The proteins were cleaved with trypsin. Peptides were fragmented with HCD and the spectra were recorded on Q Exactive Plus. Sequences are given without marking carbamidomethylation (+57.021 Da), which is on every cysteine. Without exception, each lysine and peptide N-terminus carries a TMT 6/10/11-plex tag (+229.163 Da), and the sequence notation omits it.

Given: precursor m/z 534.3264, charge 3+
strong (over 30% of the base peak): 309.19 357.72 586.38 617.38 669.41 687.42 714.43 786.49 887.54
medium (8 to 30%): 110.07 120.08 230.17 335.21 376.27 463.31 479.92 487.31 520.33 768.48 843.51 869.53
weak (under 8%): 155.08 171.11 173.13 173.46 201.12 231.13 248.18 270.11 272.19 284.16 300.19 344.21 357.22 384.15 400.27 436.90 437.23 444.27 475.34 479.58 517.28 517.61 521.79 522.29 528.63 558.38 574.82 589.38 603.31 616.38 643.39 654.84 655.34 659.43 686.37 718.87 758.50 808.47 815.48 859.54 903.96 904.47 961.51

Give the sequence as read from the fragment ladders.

The uncharged mass of the precursor at m/z 534.3264 (3+) is 1599.957 Da.

Stepping through the y ions from the C-terminus, beginning from water plus a proton (19.018):
y1 376.27: +357.25 = K(+229.16)
y2 463.31: +87.04 = S
y3 520.33: +57.02 = G
y4 617.38: +97.05 = P
y5 714.43: +97.05 = P
y6 815.48: +101.05 = T
End of the y ladder to MH+: 785.48 = residues left unassigned

b-ion series, N-terminus onward, starting at 1.007 (a proton):
b2 400.27: +399.26 = a mass that would fit A + V, or G + L/I, after taking off the terminal +229.16
b3 487.31: +87.04 = S
b4 586.38: +99.07 = V
b5 687.42: +101.04 = T
b6 786.49: +99.07 = V
b7 887.54: +101.05 = T

Partial sequence: (399.26 Da)SVTVTPPGSK.

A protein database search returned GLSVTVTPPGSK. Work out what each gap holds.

399.26 = [+229.1629]-GL (calculated 399.268)
Total: 1599.960 Da calculated, 1599.957 Da from the precursor.

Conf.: 99%
Labelled peaks: y5^2+ = 357.72 | y4 = 617.38 | y5 = 714.43 | b5 = 687.42 | y4^2+ = 309.19 | b6 = 786.49 | b7 = 887.54 | b5-18 = 669.41 | b4 = 586.38 | y3 = 520.33 | y1 = 376.27 | whole tag = 230.17 | b3 = 487.31 | b7-18 = 869.53 | b6-18 = 768.48 | y2 = 463.31 | a6 = 758.50 | a7 = 859.54 | a4 = 558.38 | y6 = 815.48 | a5 = 659.43 | b2 = 400.27 | internal PG = 155.08 | internal LS = 201.12 | internal LS-28 = 173.13 | y4-18^2+ = 300.19